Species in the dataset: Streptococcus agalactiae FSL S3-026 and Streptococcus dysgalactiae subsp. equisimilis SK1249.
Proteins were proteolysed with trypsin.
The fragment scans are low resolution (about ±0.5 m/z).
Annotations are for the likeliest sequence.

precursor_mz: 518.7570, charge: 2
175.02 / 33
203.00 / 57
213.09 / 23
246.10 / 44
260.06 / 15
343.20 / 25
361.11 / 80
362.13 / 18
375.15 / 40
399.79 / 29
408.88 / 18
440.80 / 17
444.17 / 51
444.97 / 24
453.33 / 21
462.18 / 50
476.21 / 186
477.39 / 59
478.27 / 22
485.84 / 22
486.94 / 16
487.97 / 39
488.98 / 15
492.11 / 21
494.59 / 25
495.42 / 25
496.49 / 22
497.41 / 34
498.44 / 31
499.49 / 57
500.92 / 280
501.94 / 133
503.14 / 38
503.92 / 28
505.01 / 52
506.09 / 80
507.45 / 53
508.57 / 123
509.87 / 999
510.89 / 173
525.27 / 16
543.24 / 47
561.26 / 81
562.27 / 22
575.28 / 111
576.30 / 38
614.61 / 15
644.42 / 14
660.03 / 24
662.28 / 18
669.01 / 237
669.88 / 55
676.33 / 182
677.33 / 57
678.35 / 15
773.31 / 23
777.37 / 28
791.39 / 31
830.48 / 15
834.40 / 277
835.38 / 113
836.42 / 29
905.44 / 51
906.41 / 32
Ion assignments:
b2: 203.00
y2: 246.10
b3: 260.06
b4-18: 343.20
b4: 361.11
b4 M+1: 362.13
y3: 375.15
b5-18: 444.17
b5: 462.18
y4: 476.21
y4 M+1: 477.39
p-18(2+): 509.87
b6-18: 543.24
b6: 561.26
b6 M+1: 562.27
y5: 575.28
y5 M+1: 576.30
b7: 662.28
y6: 676.33
y6 M+1: 677.33
b8-18: 773.31
y7: 777.37
b8: 791.39
y8: 834.40
y8 M+1: 835.38
y9: 905.44
y9 M+1: 906.41
Possible peptides: {"MAGTTVTEAR": 0.99}
Molecular formula: C41H73N13O16S; Theoretical neutral mass: 1035.5019 Da; Share of listed intensity explained: 59%; Termini: one end was not made by the enzyme; Order not fixed by the main ion series: A9-R10